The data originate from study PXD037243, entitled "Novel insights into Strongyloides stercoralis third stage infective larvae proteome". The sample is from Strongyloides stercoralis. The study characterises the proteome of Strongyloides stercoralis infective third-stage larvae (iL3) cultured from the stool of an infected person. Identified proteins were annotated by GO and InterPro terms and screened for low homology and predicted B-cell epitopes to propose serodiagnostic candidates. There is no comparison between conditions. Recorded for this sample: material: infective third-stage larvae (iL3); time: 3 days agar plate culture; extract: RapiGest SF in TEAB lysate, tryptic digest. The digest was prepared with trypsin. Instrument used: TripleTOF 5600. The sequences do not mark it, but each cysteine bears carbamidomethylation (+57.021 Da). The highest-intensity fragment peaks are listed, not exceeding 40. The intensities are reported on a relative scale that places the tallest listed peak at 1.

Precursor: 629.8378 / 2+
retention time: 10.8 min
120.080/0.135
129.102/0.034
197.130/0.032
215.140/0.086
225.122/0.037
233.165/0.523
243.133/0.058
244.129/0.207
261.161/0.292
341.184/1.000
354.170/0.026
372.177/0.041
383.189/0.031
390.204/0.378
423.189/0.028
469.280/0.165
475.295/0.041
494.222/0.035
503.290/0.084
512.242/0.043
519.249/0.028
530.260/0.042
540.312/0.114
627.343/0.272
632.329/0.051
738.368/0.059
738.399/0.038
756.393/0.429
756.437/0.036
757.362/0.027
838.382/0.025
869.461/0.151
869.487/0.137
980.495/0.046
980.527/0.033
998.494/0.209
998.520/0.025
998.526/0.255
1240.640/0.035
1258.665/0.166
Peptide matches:
  FIEIESAKPPQ (0.99)
Elemental formula: C58H91N13O18
Theoretical neutral mass: 1257.6605 Da
Bond coverage: 8 of 10
Protein match: Cytochrome c domain-containing protein (A0A0K0ELW4)
Species: Strongyloides stercoralis
Observed mass: 1257.661 Da
Annotation: y2 244.129, y3 341.184, y4 469.280, y5 540.312, y6 627.343, y7 756.393, y8 869.461, y9 998.520, b2 261.161, b3 390.204, b4 503.290, b5 632.329, y7-H2O 738.368, y9-H2O 980.495, a2 233.165, a4 475.295, prec 1258.665, internal IE-CO 215.140, internal IE 243.133, internal EIE-H2O 354.170, internal EIE 372.177, imm(F) 120.080